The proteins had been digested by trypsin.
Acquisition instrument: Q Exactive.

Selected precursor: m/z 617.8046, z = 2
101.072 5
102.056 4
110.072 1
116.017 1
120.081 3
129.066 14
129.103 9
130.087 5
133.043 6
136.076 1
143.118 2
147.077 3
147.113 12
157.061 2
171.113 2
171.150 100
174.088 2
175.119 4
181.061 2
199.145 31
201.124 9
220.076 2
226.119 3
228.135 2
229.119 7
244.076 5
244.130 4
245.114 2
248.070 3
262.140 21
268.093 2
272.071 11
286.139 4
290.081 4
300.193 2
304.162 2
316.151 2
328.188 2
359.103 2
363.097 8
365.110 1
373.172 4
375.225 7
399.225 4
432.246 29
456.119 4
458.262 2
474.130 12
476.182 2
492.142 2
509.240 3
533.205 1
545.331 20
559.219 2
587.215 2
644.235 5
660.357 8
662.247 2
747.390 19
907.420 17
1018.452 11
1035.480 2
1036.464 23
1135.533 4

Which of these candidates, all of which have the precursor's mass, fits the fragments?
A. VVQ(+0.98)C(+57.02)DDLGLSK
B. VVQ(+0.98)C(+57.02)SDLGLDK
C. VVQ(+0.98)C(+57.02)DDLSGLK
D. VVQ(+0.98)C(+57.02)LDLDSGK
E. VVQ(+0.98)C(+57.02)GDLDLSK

Option B. Ion types: b and y; matched: 7 for A, 12 for B, 7 for C, 7 for D and 7 for E.

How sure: 99%
Fragment ions:
129.103: y1-18
130.087: y1-17
133.043: immonium C(cam)
143.118: LG-28 internal
147.113: y1
171.113: LG internal
171.150: a2
199.145: b2
201.124: VQ(+0.98)-28 internal
220.076: C(+57.02)S-28 internal
229.119: VQ(+0.98) internal
244.130: y2-18
245.114: y2-17
248.070: C(+57.02)S internal
262.140: y2
286.139: DLG internal
290.081: Q(+0.98)C(+57.02) internal
300.193: a3
316.151: SDL internal
328.188: b3
363.097: C(+57.02)SD internal
373.172: SDLG internal
375.225: y3
399.225: DLGL internal
432.246: y4
476.182: VQ(+0.98)C(+57.02)S internal
492.142: Q(+0.98)C(+57.02)SD internal
545.331: y5
660.357: y6
747.390: y7
907.420: y8
1018.452: y9-18
1036.464: y9
1135.533: y10